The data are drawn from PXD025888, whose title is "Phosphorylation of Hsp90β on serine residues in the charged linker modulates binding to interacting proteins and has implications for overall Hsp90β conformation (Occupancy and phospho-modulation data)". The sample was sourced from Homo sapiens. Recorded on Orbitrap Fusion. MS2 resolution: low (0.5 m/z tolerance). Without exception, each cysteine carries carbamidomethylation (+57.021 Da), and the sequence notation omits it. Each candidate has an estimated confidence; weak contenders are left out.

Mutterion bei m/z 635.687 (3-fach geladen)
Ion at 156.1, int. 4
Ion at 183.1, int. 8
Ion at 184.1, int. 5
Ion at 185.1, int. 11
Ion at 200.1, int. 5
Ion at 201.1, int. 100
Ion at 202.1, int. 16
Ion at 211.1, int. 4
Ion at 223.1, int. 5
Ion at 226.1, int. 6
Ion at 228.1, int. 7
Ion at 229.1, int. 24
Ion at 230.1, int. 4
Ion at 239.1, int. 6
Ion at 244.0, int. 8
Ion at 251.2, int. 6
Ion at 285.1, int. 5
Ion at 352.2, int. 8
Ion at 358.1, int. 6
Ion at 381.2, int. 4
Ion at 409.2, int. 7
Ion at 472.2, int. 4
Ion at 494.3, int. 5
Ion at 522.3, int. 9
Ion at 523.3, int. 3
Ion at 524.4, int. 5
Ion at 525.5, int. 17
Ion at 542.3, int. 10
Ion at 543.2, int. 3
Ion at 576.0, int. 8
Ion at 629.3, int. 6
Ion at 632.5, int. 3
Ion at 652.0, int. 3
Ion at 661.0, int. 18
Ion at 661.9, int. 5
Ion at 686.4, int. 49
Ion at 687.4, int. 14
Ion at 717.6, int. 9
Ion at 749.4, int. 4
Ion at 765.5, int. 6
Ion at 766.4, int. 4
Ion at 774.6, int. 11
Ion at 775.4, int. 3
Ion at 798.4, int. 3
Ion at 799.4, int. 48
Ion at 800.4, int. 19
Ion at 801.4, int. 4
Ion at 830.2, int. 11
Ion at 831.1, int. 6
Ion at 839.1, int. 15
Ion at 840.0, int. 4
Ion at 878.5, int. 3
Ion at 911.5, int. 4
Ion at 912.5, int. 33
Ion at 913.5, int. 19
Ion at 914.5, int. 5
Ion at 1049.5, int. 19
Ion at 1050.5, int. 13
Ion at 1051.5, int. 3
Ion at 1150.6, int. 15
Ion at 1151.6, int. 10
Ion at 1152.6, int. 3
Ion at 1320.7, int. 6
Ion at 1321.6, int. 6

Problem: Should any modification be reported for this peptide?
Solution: Yes, the peptide is modified: a heavy SILAC label on R17.

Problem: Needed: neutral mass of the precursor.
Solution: 1904.039 Da, which is the difference m/z − 1.00728 multiplied by 3.

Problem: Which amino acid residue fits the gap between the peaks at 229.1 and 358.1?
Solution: The difference is 129.0, which corresponds to glutamate (E), residue mass 129.0.

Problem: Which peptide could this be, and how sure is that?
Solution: DLENLGLTHLIGSPFLR(+10), secure

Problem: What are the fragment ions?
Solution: 185.1 y1 | 201.1 a2 | 211.1 b2-H2O | 223.1 y3++ | 229.1 b2 | 358.1 b3 | 472.2 b4 | 524.4 y4-H2O | 525.5 y9++ | 542.3 y4 | 543.2 y4 13C | 576.0 y10++ | 629.3 y5 | 632.5 y11++ | 652.0 y12-H2O++ | 661.0 y12++ | 686.4 y6 | 687.4 y6 13C | 717.6 y13++ | 765.5 y14-H2O++ | 774.6 y14++ | 799.4 y7 | 800.4 y7 13C | 830.2 y15-H2O++ | 839.1 y15++ | 912.5 y8 | 913.5 y8 13C | 1049.5 y9 | 1050.5 y9 13C | 1150.6 y10 | 1151.6 y10 13C | 1320.7 y12 | 1321.6 y12 13C

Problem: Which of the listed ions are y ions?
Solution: y1, y3, y4, y5, y6, y7, y8, y9, y10, y11, y12, y13, y14 and y15.

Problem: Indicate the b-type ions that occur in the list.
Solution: b2, b3 and b4.